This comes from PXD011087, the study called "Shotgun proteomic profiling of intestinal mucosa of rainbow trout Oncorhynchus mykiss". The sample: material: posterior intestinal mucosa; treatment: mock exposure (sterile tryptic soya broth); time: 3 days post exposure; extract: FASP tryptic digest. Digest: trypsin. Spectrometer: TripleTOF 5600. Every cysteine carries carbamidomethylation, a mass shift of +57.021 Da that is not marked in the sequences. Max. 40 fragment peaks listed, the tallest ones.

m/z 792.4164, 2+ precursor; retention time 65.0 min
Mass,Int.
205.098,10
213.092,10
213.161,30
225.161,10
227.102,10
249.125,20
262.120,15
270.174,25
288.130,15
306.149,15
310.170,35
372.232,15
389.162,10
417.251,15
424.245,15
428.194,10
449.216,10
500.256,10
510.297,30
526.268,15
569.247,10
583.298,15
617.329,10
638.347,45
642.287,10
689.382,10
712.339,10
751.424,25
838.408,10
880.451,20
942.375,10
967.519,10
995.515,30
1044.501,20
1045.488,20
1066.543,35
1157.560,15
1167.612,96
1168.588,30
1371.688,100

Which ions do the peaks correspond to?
{"205.098": "internal GF", "213.161": "b2", "249.125": "internal FT", "310.170": "y2", "417.251": "b4", "510.297": "y4", "638.347": "y5", "751.424": "y6", "995.515": "y8", "1066.543": "y9", "1167.612": "y10", "1371.688": "y12"}

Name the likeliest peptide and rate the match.
* VIGFTADELQTVYK | secure

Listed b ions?
b2 and b4.

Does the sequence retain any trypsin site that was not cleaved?
Zero.

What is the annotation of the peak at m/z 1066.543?
That peak, m/z 1066.543, is y9: the last 9 residues (ADELQTVYK), charge 1+.

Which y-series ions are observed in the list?
y2, y4, y5, y6, y8, y9, y10 and y12.